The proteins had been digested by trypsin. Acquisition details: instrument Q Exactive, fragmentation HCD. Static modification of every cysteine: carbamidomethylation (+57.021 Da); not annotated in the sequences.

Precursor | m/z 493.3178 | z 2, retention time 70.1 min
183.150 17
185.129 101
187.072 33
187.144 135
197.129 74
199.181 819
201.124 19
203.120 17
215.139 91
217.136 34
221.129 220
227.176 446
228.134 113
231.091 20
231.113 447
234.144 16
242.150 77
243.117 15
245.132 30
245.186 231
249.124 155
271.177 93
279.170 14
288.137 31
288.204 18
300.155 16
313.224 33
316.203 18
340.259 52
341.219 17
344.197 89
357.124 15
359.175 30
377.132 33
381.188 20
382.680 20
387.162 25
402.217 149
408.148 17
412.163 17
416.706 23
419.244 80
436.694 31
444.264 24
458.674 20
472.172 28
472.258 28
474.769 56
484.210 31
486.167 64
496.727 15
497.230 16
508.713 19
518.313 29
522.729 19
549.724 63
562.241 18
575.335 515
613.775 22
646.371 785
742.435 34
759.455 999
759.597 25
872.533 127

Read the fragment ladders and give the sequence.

A precursor at m/z 493.3178 with charge 2+ means a neutral mass of 984.621 Da.

y series from the C-terminal end, starting value H2O + H+ (19.018):
y2 288.204: +269.186 = tentatively L/I + R, order unknown
y3 419.244: +131.040 = M
y4 518.313: +99.069 = V
y5 575.335: +57.022 = G
y6 646.371: +71.036 = A
y7 759.455: +113.084 = L/I
y8 872.533: +113.078 = L/I
Delta mass, final y ion to intact peptide (MH+): 113.10 = L/I

Beginning at a proton (1.007), read the b ions from the N-terminus:
b2 227.176: +226.169 = possibly L/I + L/I
b3 340.259: +113.083 = L/I

These steps get as far as LLLAGVM{269.186}, leaving the gaps open. Leu and Ile weigh the same, so both are written L.

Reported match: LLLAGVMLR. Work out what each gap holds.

LR weighs 269.185, for the gap of 269.186.
Its calculated mass is 984.615 Da, and the precursor gives 984.621.

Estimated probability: 0.99
Fragment annotation: 185.129 = int LA, 199.181 = a2, 217.136 = int ML-CO, 227.176 = b2, 228.134 = int AGV, 242.150 = int LAG, 245.132 = int ML, 271.177 = y2-NH3, 288.137 = int GVM, 288.204 = y2, 340.259 = b3, 341.219 = int LAGV, 359.175 = int AGVM, 402.217 = y3-NH3, 419.244 = y3, 518.313 = y4, 575.335 = y5, 646.371 = y6, 742.435 = y7-NH3, 759.455 = y7, 872.533 = y8